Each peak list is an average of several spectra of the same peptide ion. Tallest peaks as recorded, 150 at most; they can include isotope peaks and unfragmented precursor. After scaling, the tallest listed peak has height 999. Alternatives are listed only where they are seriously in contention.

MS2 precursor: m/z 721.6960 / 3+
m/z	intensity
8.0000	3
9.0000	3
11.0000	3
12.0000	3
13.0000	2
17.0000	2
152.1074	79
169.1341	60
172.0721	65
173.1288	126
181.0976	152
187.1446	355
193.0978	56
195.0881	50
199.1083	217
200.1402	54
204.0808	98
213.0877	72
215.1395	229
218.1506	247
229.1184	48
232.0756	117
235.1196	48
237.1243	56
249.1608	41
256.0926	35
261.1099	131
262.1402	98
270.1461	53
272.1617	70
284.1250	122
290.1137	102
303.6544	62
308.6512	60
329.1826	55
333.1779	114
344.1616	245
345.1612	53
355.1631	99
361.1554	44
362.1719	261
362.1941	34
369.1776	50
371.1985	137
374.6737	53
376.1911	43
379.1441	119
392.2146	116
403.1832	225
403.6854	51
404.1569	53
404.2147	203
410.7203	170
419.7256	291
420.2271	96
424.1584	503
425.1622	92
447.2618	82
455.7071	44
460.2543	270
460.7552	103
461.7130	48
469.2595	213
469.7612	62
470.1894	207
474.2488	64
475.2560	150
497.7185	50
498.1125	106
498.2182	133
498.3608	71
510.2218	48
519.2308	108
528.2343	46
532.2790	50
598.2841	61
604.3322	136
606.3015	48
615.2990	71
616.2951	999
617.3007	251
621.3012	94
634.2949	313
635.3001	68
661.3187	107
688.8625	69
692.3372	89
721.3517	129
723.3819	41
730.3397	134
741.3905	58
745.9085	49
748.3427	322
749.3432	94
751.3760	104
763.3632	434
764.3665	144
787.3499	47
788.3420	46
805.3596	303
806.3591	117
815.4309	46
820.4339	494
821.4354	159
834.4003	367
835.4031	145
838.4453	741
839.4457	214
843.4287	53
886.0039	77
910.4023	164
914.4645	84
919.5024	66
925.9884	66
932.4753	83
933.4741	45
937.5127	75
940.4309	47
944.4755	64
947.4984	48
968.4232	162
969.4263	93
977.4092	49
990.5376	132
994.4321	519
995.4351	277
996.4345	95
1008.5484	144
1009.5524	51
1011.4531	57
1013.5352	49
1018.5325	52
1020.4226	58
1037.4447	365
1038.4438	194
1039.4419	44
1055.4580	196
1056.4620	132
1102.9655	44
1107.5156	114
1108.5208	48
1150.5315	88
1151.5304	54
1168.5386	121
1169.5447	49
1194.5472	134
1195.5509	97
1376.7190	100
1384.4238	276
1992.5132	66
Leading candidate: LTPTYLGES[Phospho]IAVPHGTVEAK
How sure: 85%
Modified residues: phosphorylation on S9
Monoisotopic mass: 2162.0661 Da
Share of listed intensity explained: 31%
Protein: PTS system mannitol-specific EIICBA component (mtlA, P00550)
Residues the ladder does not order: L1-T2, P3-I10, G15-E18, A19-K20
Peak assignments:
a2 187.14
y2-H2O 200.14
b2 215.14
y2 218.15
y3-H2O 329.18
internal PTY-H2O 344.16
internal PTY-H2O+i 345.16
internal PTY 362.17
y7-H2O²⁺ 362.19
y7²⁺ 371.20
y8-H2O²⁺ 410.72
y8²⁺ 419.73
y8²⁺+i 420.23
y9-H2O²⁺ 460.25
y9-H2O²⁺+i 460.76
y9²⁺ 469.26
y9²⁺+i 469.76
internal PTYL 475.26
internal PTYLG 532.28
y6 604.33
internal PHGTVE 621.30
internal PTYLGE 661.32
y14-H3PO4²⁺ 688.86
y7-H2O 723.38
y7 741.39
y8-H2O 820.43
y8-H2O+i 821.44
y8 838.45
y8+i 839.45
y9-H2O 919.50
y18-H3PO4²⁺ 925.99
y9 937.51
b9-H3PO4 944.48
y10-H2O 990.54
y10 1008.55
y10+i 1009.55
y14-H3PO4 1376.72

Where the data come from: The sample analysed here came from Escherichia coli. Fragmentation by HCD.